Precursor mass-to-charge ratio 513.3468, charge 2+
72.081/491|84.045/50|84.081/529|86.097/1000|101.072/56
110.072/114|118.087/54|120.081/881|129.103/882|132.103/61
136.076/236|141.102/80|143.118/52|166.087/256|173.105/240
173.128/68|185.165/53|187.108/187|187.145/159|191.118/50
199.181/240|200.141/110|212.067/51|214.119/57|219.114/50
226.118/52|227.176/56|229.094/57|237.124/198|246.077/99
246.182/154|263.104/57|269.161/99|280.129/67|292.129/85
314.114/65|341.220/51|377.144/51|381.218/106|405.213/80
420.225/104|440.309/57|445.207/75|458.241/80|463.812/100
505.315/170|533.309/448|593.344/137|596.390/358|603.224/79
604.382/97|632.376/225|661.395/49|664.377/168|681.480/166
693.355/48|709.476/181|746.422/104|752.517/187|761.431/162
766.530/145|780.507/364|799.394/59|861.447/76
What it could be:
#1 ARALLALAKV [0.35]
#2 RLIVNIAKV [0.20]
Interpreted peaks for the first candidate: imm V 72.081; imm K-NH3 84.081; imm L/I 86.097; y1 118.087; y2 246.182; b6 596.390; a7 681.480; b7 709.476; a8 752.517; b8 780.507
Probably co-isolated: KYGALVNNF, charge 2, m/z 513.28; its peaks: y1 166.087; y2 280.129; b4 420.225; b5 533.309; b6 632.376; b7 746.422

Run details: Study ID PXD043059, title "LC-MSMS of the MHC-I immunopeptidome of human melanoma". The sample was sourced from Homo sapiens. Sample conditions: extract: MHC class I immunoprecipitated peptides. Sample preparation did not include digestion with a protease. Source instrument: orbitrap.